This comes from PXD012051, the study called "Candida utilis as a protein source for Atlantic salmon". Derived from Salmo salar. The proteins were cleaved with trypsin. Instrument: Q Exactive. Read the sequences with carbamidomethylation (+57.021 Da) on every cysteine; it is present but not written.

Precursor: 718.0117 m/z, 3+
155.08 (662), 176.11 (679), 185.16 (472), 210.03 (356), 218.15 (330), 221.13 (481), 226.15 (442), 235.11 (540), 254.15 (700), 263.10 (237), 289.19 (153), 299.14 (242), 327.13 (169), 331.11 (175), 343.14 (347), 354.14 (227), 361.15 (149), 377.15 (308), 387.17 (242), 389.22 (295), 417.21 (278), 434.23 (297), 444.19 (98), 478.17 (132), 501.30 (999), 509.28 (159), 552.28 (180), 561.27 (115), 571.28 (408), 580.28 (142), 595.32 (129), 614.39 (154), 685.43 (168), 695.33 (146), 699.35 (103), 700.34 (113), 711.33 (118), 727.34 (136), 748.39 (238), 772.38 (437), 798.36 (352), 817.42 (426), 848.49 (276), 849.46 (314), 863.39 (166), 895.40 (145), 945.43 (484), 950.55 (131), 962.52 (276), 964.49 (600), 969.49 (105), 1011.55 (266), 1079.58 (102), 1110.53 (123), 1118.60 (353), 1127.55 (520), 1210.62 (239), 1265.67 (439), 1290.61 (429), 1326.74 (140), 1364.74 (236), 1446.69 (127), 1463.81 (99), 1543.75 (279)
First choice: FTCSIPGVYYFVFHSEAK [0.99]
PTMs: only the fixed ones | Molecular formula: C103H142N22O27S | Theoretical neutral mass: 2151.0135 Da | Error: -0.1 ppm | Matched intensity: 34% | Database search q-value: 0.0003 | Protein: Complement C1q subcomponent subunit C (C1QC, B5X3K9) | Order not shown by the fragments: F1-I5, G7-V8, V12-H14, S15-E16, A17-K18
Peaks accounted for:
218.15 → y(2)
221.13 → a(2)
254.15 → int(PGV)
343.14 → int(CSI-H2O)
354.14 → int(HSE)
361.15 → int(CSI)
417.21 → int(PGVY)
434.23 → y(4)
478.17 → b(4)-H2O
580.28 → int(PGVYY)
700.34 → y(6)-H2O
727.34 → int(PGVYYF)
772.38 → y(13)²⁺
817.42 → y(7)
964.49 → y(8)
1110.53 → y(9)-NH3
1127.55 → y(9)
1290.61 → y(10)
1446.69 → y(12)
1543.75 → y(13)